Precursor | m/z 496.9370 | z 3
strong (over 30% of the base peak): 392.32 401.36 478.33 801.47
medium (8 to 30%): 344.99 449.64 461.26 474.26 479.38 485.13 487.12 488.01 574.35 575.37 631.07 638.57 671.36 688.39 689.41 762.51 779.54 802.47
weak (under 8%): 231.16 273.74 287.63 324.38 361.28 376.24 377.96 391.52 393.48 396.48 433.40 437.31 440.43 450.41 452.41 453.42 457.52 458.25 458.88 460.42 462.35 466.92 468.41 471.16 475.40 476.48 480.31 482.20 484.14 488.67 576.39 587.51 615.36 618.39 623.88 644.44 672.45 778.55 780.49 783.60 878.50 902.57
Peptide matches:
- IEAFLNPEDVTLK (99%)
Calculated mass: 1487.7872 Da | Mass error: +1.3 ppm | Share of listed intensity explained: 41% | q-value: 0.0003 | Measured neutral mass: 1487.789 Da
Fragment annotation: y7++ = 401.36, y7-H2O++ = 392.32, y7+ = 801.47, b4+ = 461.26, b6+ or y12++ = 688.39, y5+ = 575.37, b5+ = 574.35, b6++ = 344.99, y7+ 13C = 802.47, b4+ 13C = 462.35, y4+ = 460.42, y3+ = 361.28, y11++ = 623.88, y5+ 13C = 576.39

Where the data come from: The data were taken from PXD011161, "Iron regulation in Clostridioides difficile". Sample species: Clostridioides difficile 050-P50-2011. The sample: material: cells (cytoplasmic proteome); genotype: wild type; treatment: high iron; dose: 15 µM iron; time: exponential growth phase; medium: Clostridium difficile minimal medium (CDMM). enzyme=trypsin. MS instrument: LTQ Orbitrap Elite | fragmentation: CID. Fragment m/z values are accurate only to about 0.5.